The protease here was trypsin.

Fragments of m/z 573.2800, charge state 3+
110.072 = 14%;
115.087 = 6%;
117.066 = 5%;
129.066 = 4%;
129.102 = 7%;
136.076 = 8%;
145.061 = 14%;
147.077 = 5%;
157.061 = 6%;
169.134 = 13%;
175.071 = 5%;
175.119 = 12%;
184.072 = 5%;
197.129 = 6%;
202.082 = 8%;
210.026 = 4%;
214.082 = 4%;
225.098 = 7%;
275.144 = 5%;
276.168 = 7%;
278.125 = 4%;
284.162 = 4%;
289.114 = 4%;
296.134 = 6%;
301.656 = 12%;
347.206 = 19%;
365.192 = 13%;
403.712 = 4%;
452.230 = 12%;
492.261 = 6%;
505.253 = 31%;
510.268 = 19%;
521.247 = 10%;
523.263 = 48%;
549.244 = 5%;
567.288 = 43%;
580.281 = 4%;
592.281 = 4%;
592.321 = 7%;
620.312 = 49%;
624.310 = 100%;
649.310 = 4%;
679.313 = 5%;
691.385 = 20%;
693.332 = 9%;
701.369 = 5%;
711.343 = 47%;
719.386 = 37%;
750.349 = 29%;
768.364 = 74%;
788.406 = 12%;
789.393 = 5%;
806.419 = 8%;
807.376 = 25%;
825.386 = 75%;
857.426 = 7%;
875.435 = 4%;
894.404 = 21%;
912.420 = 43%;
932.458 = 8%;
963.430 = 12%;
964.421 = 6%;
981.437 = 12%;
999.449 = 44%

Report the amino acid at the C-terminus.
Arginine [R].

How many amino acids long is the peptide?
It contains 18 residues.

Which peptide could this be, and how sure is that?
VQHSAPVSSGGSGGYATR
Probability correct: 99%

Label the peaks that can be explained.
110.072 is Imm-H; 117.066 is int. SG-CO; 136.076 is Imm-Y; 145.061 is int. SG; 147.077 is int. SS-CO; 157.061 is int. SS-H2O; 169.134 is int. PV-CO; 175.071 is int. SS; 175.119 is y1; 184.072 is int. SGG-H2O; 197.129 is int. PV; 202.082 is int. SGG; 225.098 is int. HS; 275.144 is y5-H2O(2+); 276.168 is y2; 278.125 is int. HSA-H2O; 284.162 is int. PVS; 289.114 is int. SSGG; 296.134 is int. HSA; 301.656 is b6-H2O(2+); 347.206 is y3; 365.192 is b3; 403.712 is b8(2+); 452.230 is b4; 492.261 is y4-H2O; 505.253 is b5-H2O; 510.268 is y4; 523.263 is b5; 567.288 is y5; 592.321 is a6; 620.312 is b6; 624.310 is y6; 691.385 is a7; 693.332 is y7-H2O; 701.369 is b7-H2O; 711.343 is y7; 719.386 is b7; 750.349 is y8-H2O; 768.364 is y8; 788.406 is b8-H2O; 789.393 is b8-NH3; 806.419 is b8; 807.376 is y9-H2O; 825.386 is y9; 875.435 is b9-H2O; 894.404 is y10-H2O; 912.420 is y10; 932.458 is b10-H2O; 981.437 is y11-H2O; 999.449 is y11

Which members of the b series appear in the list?
b3, b4, b5, b6, b7 and b8.

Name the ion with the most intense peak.
m/z 624.310 is labelled y6, which refers to the last 6 residues (GGYATR), charge 1+.

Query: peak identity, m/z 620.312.
The signal at m/z 620.312 corresponds to b6, namely the first 6 residues (VQHSAP), charge 1+.